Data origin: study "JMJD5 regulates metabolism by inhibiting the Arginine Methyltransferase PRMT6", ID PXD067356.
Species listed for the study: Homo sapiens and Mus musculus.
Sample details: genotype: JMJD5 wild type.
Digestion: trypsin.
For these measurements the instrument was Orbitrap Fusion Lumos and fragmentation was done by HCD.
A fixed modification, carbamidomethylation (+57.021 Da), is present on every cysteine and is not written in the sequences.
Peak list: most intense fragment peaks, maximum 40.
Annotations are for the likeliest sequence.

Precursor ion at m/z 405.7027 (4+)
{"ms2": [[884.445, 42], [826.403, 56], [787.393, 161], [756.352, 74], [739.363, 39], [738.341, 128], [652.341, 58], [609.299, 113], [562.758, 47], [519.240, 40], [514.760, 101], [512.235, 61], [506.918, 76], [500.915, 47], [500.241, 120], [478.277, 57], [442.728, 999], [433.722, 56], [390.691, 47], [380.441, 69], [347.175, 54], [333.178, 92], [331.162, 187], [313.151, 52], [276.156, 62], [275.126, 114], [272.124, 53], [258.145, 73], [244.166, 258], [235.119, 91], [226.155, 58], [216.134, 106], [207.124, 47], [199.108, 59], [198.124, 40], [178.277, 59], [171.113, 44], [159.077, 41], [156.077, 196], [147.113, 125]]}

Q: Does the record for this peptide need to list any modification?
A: The answer is no.

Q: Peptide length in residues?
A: 15 amino acid residues.

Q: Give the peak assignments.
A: 147.113 -> y1+ | 244.166 -> y2+ | 478.277 -> y4+ | 652.341 -> y6+ | 826.403 -> y8+ | 506.918 -> y14+++ | 380.441 -> y14++++ | 199.108 -> b2+ | 226.155 -> y2-H2O+ | 519.240 -> b10-H2O++ | 562.758 -> b11-H2O++ | 171.113 -> a2+ | 258.145 -> a3+ | 272.124 -> SSP internal

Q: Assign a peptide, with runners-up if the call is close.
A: TPSRQSHSSSSPHPK
Probability correct: 0.99